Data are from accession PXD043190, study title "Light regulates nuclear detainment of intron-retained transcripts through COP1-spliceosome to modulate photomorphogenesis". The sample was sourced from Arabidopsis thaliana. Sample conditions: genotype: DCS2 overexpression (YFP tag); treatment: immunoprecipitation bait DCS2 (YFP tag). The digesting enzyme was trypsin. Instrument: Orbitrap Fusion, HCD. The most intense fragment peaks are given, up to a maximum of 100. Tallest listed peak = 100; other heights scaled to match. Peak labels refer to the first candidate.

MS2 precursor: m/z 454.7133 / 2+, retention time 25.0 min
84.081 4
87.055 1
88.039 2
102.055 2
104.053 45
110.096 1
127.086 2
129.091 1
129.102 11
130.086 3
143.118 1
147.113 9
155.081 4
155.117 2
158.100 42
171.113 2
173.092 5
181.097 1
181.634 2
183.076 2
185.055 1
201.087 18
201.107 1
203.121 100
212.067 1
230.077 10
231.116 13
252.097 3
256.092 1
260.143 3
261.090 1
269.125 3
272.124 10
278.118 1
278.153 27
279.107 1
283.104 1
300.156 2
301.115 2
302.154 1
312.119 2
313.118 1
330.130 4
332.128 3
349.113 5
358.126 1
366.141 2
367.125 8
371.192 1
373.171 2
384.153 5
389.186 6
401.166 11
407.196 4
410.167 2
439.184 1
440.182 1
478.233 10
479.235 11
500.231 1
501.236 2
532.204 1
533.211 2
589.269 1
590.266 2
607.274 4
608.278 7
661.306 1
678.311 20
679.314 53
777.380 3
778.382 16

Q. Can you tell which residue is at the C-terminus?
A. Lysine, K.

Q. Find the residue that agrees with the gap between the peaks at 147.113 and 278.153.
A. The residue matching the gap of 131.040 is methionine (M), residue mass 131.040.

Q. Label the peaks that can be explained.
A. {"y1 +K": 147.113, "y2 +M": 278.153, "y3 +E": 407.196, "y4 +A": 478.233, "y5 +E": 607.274, "y6 +A": 678.311, "y7 +V": 777.380, "b2 +MV": 231.116, "b3 +A": 302.154, "y1-H2O": 129.102, "y1-NH3": 130.086, "y2-H2O": 260.143, "y3-H2O": 389.186, "y5-H2O": 589.269, "a2": 203.121, "internal VA-CO": 143.118, "internal VA": 171.113, "internal AE-CO": 173.092, "internal AE-H2O": 183.076, "internal AE": 201.087, "internal EM": 261.090, "internal AEA": 272.124, "internal VAE": 300.156, "internal EAE-H2O": 312.119, "internal EAE": 330.130, "internal AEM": 332.128, "internal VAEA": 371.192, "internal AEAE": 401.166, "immonium K-NH3": 84.081, "immonium E": 102.055, "immonium M": 104.053}

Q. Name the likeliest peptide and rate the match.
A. MVAEAEMK, 99%

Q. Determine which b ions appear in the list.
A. b2 and b3.

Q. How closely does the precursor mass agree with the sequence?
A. By calculation the m/z is 454.7144, which means an error of -2.5 ppm.

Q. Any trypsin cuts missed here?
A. None.